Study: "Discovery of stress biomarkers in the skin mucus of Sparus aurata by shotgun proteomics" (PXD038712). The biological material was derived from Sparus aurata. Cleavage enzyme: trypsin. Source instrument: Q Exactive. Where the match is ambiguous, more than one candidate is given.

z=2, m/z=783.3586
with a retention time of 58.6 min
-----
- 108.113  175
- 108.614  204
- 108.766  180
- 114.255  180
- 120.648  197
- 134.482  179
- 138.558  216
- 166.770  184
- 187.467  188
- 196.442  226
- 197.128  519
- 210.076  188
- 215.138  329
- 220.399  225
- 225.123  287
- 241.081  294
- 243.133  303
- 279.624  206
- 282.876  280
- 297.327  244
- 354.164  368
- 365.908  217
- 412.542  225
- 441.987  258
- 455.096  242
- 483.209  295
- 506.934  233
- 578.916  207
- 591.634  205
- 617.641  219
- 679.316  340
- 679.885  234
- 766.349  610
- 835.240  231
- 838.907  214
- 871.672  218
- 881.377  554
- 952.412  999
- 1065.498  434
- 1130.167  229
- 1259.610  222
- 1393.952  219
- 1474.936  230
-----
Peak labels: y6 (679.316), y7 +S (766.349), y8 +D (881.377), y9 +A (952.412), y10 +L (1065.498), b2 +EL (243.133), b2-H2O (225.123), b3-H2O (354.164), b4-H2O (483.209), a2 (215.138)
Best match: ELEELADSGQSMTR (high, 90%)
Mods: none
Bond coverage: 6 of 13
From protein: Myosin-10-like (myh14, A0A671X9Y8)
Protein positions: 1966-1979
Species: Sparus aurata
Precursor neutral mass: 1564.703 Da
Residues whose order the peaks leave open: E1-L2, G9-R14